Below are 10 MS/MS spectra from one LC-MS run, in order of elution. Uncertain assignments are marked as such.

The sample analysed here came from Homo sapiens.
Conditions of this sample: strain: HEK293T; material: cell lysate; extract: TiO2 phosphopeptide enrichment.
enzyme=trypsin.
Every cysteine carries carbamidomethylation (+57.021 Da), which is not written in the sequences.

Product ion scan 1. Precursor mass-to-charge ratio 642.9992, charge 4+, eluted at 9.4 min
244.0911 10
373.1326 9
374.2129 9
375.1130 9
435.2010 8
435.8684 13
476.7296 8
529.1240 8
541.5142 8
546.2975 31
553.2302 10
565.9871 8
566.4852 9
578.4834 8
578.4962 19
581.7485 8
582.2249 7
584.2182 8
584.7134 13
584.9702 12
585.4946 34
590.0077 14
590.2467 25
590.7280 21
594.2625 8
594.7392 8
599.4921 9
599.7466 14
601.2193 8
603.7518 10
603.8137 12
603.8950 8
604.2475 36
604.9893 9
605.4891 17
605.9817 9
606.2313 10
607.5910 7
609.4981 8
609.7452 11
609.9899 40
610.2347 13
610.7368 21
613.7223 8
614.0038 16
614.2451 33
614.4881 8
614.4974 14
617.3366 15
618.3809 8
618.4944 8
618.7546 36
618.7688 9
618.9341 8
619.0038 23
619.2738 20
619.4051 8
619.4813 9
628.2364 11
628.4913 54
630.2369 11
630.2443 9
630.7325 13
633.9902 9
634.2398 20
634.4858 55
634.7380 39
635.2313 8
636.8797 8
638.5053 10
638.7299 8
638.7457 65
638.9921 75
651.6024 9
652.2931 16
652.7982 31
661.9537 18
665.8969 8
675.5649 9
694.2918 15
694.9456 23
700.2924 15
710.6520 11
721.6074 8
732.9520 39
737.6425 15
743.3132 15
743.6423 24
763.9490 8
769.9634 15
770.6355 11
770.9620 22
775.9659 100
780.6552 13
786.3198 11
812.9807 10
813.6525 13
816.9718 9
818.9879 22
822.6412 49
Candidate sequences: {"NEEDEGHSNSS[Phospho]PRHS[Phospho]EAATAQR": 0.40, "NEEDEGHS[Phospho]NSSPRHS[Phospho]EAATAQR": 0.15, "NEEDEGHSNS[Phospho]SPRHS[Phospho]EAATAQR": 0.10, "NEEDEGHS[Phospho]NSS[Phospho]PRHSEAATAQR": 0.10}
Fragment assignments, taking the likeliest candidate:
mz,ion
244.0911,b_2
373.1326,b_3
374.2129,y_3
435.2010,y_11³⁺
476.7296,y_9-H3PO4²⁺
546.2975,y_5
582.2249,y_20⁴⁺
584.7134,b_11-H3PO4²⁺
614.4881,y_21⁴⁺
617.3366,y_6
618.4944,precursor-H3PO4⁴⁺
638.5053,precursor-H2O⁴⁺
638.7457,precursor-NH3⁴⁺
638.9921,precursor-NH3⁴⁺+i
651.6024,y_17³⁺
652.2931,y_11²⁺
732.9520,y_19³⁺
775.9659,y_20³⁺
818.9879,y_21³⁺

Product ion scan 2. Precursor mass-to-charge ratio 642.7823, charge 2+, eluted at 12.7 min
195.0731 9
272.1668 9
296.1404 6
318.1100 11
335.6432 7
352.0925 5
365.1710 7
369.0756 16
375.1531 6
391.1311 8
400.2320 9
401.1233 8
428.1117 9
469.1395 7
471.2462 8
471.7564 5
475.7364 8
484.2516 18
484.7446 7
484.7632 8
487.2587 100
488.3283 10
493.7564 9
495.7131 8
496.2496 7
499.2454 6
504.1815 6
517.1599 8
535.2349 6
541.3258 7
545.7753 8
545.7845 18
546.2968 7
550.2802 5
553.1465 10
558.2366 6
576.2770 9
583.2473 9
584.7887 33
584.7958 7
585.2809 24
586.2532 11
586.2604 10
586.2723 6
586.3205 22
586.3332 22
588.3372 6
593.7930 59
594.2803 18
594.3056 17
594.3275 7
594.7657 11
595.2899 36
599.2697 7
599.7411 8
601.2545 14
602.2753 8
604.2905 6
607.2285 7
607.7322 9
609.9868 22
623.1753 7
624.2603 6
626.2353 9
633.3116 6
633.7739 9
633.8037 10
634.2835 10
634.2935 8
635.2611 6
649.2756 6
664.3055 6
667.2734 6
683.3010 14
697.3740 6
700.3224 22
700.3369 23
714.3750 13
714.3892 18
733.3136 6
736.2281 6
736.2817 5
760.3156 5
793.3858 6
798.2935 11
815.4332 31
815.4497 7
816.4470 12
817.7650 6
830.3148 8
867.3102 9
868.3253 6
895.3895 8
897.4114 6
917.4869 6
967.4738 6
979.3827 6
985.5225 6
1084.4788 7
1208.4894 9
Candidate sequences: {"SNS[Phospho]TTQVSQPR": 0.45, "S[Phospho]NSTTQVSQPR": 0.40, "SNST[Phospho]TQVSQPR": 0.10}
Protein: Centrosomal protein of 131 kDa (CEP131, Q9UPN4) | Location: 76-86
Fragment assignments, taking the likeliest candidate:
mz,ion
272.1668,y_2
369.0756,b_3
400.2320,y_3
487.2587,y_4
550.2802,y_10-H3PO4²⁺
586.3332,y_5
593.7930,precursor-H3PO4²⁺
599.2697,y_10²⁺
601.2545,b_6-H3PO4
633.7739,precursor-H2O²⁺
697.3740,y_6-NH3
700.3224,b_7-H3PO4
714.3892,y_6
798.2935,b_7
815.4332,y_7
867.3102,b_8-H2O
868.3253,b_8-NH3
985.5225,y_9-H3PO4

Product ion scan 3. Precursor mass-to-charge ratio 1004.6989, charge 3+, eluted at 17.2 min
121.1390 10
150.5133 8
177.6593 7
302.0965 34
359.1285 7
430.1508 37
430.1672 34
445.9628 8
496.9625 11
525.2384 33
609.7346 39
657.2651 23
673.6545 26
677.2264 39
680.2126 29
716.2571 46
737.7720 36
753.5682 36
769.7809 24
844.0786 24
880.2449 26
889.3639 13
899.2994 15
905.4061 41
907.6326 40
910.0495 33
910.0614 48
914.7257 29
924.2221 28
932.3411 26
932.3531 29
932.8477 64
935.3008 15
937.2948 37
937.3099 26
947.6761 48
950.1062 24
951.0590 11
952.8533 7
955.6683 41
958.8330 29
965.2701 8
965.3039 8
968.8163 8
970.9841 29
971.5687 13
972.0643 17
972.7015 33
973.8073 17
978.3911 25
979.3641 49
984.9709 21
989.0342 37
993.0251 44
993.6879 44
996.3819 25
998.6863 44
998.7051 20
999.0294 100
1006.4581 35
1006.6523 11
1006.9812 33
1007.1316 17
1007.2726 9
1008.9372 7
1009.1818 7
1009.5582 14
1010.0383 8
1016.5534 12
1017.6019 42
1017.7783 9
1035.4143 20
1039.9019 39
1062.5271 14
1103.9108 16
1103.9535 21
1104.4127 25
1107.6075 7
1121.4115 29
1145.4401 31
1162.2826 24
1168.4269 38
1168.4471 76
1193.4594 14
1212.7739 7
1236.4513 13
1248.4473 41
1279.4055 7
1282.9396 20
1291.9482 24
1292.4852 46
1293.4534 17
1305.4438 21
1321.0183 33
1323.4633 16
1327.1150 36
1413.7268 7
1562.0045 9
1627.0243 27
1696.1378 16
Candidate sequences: {"GDEQSCEEDVSSDTCPKEEDT[Phospho]EEEK": 0.80}
Fragment assignments:
mz,ion
302.0965,b_3
430.1508,b_4
657.2651,y_10²⁺
677.2264,b_6
932.3411,y_15²⁺
935.3008,b_8
998.6863,precursor-H2O³⁺
999.0294,precursor-NH3³⁺
1103.9108,y_18²⁺
1104.4127,y_18²⁺+i
1168.4269,y_19²⁺
1236.4513,b_11
1248.4473,y_20²⁺
1282.9396,y_21-H2O²⁺
1291.9482,y_21²⁺
1305.4438,b_12-H2O
1323.4633,b_12

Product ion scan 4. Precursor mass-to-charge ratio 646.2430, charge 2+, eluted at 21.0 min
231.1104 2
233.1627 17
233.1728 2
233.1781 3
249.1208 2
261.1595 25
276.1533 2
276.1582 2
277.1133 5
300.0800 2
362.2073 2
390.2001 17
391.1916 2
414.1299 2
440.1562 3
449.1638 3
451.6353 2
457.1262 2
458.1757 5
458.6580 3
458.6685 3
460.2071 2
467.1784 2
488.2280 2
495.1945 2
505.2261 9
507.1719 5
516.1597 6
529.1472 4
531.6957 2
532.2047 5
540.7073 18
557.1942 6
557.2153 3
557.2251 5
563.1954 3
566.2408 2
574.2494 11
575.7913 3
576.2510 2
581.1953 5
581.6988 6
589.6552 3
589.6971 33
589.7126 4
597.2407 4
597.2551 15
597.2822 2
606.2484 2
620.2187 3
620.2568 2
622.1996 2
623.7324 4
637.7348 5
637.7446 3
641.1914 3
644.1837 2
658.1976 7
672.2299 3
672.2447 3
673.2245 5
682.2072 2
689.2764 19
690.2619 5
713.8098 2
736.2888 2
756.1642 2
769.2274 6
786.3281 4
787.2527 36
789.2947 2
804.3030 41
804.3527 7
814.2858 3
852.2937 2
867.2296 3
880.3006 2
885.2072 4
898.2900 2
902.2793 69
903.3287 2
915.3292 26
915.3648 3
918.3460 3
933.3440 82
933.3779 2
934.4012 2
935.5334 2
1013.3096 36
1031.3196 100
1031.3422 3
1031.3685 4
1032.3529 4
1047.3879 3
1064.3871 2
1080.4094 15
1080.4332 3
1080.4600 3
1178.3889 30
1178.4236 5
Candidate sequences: {"LFEDDDS[Phospho]NEK": 0.99}
Protein: 17S U2 SnRNP complex component HTATSF1 (HTATSF1, O43719) | Location: 696-705
Fragment assignments:
mz,ion
233.1627,a_2
261.1595,b_2
276.1533,y_2
362.2073,a_3
390.2001,b_3
451.6353,y_7²⁺
467.1784,y_8-H3PO4²⁺
505.2261,b_4
507.1719,int(FEDD)
516.1597,y_8²⁺
540.7073,y_9-H3PO4²⁺
557.1942,y_4
574.2494,y_5-H3PO4
581.1953,y_9-NH3²⁺
581.6988,y_9-NH3²⁺+i
589.6971,y_9²⁺
597.2551,precursor-H3PO4²⁺
620.2568,b_5
637.7348,precursor-NH3²⁺
672.2299,y_5
689.2764,y_6-H3PO4
769.2274,y_6-H2O
787.2527,y_6
804.3030,b_7-H3PO4
902.2793,b_7
918.3460,b_8-H3PO4
933.3440,y_8-H3PO4
1013.3096,y_8-H2O
1031.3196,y_8
1047.3879,b_9-H3PO4
1080.4094,y_9-H3PO4
1178.3889,y_9

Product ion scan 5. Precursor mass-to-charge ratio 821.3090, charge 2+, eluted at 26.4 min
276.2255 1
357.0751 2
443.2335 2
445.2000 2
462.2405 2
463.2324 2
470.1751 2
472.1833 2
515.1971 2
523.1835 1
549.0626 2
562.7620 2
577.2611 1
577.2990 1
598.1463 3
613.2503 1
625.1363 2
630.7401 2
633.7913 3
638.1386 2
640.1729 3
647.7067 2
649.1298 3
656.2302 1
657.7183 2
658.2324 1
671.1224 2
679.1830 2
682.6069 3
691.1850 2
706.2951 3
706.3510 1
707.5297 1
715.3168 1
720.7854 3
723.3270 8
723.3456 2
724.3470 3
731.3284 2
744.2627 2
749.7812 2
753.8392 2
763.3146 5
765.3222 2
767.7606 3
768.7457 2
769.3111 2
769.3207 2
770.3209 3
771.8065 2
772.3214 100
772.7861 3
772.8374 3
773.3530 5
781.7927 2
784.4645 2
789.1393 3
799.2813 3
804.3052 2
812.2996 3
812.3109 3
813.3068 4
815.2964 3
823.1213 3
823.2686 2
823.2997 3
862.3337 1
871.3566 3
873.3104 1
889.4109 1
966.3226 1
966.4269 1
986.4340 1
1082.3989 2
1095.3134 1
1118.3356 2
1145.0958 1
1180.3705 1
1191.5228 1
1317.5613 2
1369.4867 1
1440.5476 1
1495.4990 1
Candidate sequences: {"KGS[Phospho]STDIS[Phospho]EDWEK": 0.65, "KGSS[Phospho]TDIS[Phospho]EDWEK": 0.15, "KGSST[Phospho]DIS[Phospho]EDWEK": 0.15}
Protein: BSD domain-containing protein 1 (BSDC1, Q9NW68) | Location: 385-397
Fragment assignments, taking the likeliest candidate:
mz,ion
443.2335,b_5-H3PO4
445.2000,y_3-NH3
462.2405,y_3
523.1835,b_5-H2O
577.2611,y_4
656.2302,b_6
706.2951,y_5
769.3111,b_7
772.3214,precursor-H3PO4²⁺
812.2996,precursor-H2O²⁺
873.3104,y_6
1082.3989,b_10-H3PO4
1180.3705,b_10
1191.5228,y_10-H3PO4
1495.4990,b_12

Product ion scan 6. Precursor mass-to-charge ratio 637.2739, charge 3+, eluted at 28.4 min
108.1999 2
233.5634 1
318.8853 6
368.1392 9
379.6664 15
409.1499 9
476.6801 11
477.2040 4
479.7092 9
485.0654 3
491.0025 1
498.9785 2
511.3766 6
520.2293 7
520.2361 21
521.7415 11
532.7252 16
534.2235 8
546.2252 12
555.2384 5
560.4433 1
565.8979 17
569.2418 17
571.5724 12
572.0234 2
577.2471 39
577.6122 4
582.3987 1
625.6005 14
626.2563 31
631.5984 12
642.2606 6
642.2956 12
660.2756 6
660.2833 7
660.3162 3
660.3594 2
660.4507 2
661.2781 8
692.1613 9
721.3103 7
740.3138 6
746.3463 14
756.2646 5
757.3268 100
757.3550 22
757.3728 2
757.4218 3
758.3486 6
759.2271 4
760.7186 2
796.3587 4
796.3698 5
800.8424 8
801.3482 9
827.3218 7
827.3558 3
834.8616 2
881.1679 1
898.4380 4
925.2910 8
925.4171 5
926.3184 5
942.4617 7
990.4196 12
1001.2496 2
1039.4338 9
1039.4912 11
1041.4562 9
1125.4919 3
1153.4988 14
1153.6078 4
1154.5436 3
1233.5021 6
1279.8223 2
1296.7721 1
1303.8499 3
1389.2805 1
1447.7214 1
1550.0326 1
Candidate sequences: {"YFDRVDENNPEY[Phospho]LR": 0.90}
Protein: Alpha-adducin (ADD1, P35611) | Location: 24-37
Fragment assignments:
mz,ion
520.2293,b_8²⁺
577.2471,b_9²⁺
631.5984,precursor-NH3³⁺
642.2606,y_4-H2O
660.2756,y_4
740.3138,y_5-NH3
757.3268,y_5
796.3587,b_6
925.4171,b_7
1039.4338,b_8
1125.4919,a_9
1153.4988,b_9
1233.5021,b_10-NH3

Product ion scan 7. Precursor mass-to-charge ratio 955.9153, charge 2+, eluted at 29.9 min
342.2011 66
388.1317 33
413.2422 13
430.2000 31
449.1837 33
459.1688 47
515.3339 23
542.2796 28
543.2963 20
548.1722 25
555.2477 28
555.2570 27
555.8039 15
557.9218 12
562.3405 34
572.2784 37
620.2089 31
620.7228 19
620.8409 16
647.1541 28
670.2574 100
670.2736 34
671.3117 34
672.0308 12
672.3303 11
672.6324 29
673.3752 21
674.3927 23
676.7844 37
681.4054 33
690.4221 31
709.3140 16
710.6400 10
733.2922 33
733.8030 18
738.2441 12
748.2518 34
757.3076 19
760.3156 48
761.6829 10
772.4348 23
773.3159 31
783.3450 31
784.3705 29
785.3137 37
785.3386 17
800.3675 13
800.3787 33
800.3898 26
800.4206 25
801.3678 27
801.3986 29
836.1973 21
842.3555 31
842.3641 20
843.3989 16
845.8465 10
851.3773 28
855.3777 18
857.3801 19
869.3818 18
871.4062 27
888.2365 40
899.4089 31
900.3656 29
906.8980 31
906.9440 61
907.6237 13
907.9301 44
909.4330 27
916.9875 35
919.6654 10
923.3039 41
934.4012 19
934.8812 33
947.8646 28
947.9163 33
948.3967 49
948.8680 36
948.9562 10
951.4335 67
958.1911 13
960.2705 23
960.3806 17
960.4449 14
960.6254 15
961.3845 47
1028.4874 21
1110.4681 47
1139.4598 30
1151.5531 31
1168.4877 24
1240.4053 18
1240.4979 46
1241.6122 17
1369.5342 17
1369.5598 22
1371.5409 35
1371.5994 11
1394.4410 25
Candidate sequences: {"EVLAEEECPALGT[Phospho]QER": 0.99}
Protein: Zinc finger protein 316 (ZNF316, A6NFI3) | Location: 88-103
Fragment assignments:
mz,ion
342.2011,b_3
388.1317,int(EEE)
413.2422,b_4
459.1688,int(AEEE)
542.2796,b_5
572.2784,y_5-H3PO4
670.2574,y_5
671.3117,b_6
783.3450,y_6
785.3137,y_13²⁺
800.3675,b_7
934.4012,y_8-NH3
951.4335,y_8
960.3806,b_8
1110.4681,b_10-H2O
1240.4979,y_10
1369.5342,y_11

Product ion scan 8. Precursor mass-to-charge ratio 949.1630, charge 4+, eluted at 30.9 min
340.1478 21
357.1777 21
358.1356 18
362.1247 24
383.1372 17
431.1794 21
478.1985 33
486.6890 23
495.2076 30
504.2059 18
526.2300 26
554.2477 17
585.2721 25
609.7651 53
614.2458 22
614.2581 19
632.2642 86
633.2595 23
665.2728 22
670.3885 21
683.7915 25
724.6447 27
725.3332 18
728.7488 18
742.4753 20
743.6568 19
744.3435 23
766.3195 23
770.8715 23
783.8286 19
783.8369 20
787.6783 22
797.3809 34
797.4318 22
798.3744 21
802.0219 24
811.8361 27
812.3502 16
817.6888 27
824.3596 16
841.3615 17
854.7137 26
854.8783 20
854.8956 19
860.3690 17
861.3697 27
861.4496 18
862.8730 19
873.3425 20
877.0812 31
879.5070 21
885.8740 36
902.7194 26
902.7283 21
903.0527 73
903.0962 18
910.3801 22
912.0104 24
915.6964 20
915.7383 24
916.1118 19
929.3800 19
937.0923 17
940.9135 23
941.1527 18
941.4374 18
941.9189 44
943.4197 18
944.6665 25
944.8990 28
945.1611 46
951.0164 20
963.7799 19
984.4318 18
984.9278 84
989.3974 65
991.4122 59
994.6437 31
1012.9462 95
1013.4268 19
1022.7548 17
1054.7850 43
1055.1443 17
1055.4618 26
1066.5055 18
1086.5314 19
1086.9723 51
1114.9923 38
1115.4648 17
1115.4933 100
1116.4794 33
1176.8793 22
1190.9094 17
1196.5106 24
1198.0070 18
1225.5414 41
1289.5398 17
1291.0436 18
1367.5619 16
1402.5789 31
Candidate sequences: {"QGSGSSQPMEVQEGYGFGSGDDPY[Phospho]SSAEPHVSGVKR": 0.90}
Protein: Transcription intermediary factor 1-beta (TRIM28, Q13263) | Location: 435-470
Fragment assignments:
mz,ion
357.1777,int(EVQ)
504.2059,b_6
585.2721,int(PMEVQ)
614.2581,b_7-H2O
632.2642,b_7
724.6447,y_20³⁺
743.6568,y_21³⁺
797.3809,y_14²⁺
854.8956,y_15²⁺
860.3690,b_9
879.5070,y_8
902.7194,y_25³⁺
903.0527,y_25³⁺+i
940.9135,y_17²⁺
944.6665,precursor-H2O⁴⁺
944.8990,precursor-NH3⁴⁺
984.4318,y_18²⁺
989.3974,b_10
1012.9462,y_19²⁺
1054.7850,y_29³⁺
1114.9923,y_21²⁺
1115.4933,y_21²⁺+i
1196.5106,y_22²⁺
1289.5398,y_24²⁺
1402.5789,b_14

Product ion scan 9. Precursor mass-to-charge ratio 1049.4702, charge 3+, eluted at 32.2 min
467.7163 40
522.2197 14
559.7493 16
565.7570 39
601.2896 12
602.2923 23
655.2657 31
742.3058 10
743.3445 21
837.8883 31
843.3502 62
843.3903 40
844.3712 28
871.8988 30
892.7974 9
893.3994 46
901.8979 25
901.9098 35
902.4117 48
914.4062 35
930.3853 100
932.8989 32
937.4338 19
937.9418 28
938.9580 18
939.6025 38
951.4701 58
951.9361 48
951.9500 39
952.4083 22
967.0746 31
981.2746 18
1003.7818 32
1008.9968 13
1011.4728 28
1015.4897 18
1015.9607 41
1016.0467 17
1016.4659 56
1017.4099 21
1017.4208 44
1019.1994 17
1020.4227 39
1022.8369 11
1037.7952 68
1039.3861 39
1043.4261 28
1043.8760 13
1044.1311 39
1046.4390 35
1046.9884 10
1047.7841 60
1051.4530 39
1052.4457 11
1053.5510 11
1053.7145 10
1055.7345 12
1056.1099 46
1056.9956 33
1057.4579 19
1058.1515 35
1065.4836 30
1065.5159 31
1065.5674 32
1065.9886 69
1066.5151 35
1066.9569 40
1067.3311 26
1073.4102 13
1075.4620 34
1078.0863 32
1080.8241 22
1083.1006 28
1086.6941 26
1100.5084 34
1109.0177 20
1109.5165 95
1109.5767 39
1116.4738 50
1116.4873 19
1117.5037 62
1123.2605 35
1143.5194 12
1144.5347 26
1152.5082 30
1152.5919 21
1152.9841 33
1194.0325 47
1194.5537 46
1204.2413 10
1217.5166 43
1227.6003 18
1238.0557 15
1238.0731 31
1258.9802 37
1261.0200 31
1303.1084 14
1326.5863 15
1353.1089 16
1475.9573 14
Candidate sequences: {"ERTDVIQGDDVADATSEVEVSSTSETT[Phospho]PK": 0.65, "ERTDVIQGDDVADATSEVEVSSTSET[Phospho]TPK": 0.15, "ERTDVIQGDDVADATSEVEVSSTS[Phospho]ETTPK": 0.10}
Protein: E3 SUMO-protein ligase RanBP2 (RANBP2, P49792) | Location: 2478-2506
Fragment assignments, taking the likeliest candidate:
mz,ion
601.2896,b_5
655.2657,y_5
742.3058,y_6
743.3445,b_14²⁺
843.3502,y_7
893.3994,b_17-NH3²⁺
901.9098,b_17²⁺
902.4117,b_17²⁺+i
930.3853,y_8
1015.9607,b_19²⁺
1016.4659,b_19²⁺+i
1017.4099,y_9
1056.9956,b_20-NH3²⁺
1065.4836,b_20²⁺
1065.9886,b_20²⁺+i
1066.9569,y_20²⁺
1100.5084,b_21-NH3²⁺
1109.0177,b_21²⁺
1116.4873,y_10
1143.5194,b_22-H2O²⁺
1152.5082,b_22²⁺
1152.9841,y_22²⁺
1194.0325,b_23-H2O²⁺
1194.5537,b_23-NH3²⁺
1238.0557,b_24-NH3²⁺
1326.5863,y_12-H2O
1353.1089,b_26-NH3²⁺

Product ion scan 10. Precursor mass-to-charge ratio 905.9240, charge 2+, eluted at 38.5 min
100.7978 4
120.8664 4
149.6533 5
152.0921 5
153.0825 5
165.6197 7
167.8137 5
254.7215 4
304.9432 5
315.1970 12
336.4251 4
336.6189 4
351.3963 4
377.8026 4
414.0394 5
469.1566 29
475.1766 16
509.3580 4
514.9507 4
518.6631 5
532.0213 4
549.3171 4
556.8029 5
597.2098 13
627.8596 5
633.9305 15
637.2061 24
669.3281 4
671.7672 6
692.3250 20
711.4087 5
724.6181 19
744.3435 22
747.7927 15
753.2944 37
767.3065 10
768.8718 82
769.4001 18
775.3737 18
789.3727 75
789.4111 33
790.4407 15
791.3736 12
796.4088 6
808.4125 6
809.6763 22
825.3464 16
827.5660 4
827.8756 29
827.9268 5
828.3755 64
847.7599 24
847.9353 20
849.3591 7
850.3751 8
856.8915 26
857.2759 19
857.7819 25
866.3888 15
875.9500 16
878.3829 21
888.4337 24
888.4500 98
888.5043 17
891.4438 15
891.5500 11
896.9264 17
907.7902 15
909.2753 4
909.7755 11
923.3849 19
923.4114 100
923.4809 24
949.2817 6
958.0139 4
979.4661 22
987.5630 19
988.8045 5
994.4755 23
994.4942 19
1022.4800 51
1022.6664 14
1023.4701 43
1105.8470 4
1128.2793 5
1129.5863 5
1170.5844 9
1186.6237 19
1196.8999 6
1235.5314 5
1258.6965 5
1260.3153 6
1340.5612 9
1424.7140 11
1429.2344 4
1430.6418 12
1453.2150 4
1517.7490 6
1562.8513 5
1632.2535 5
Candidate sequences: {"VGPQY[Phospho]QAVVPDFDPAK": 0.90}
Protein: REST corepressor 1 (RCOR1, Q9UKL0) | Location: 107-122
Fragment assignments:
mz,ion
315.1970,y_3
597.2098,int(PQY[Phospho]Q)
692.3250,y_6
753.2944,b_6
789.3727,y_7
827.8756,y_14²⁺
888.4500,y_8
896.9264,precursor-H2O²⁺
923.4114,b_8
994.4755,a_9
1022.4800,b_9
1186.6237,y_11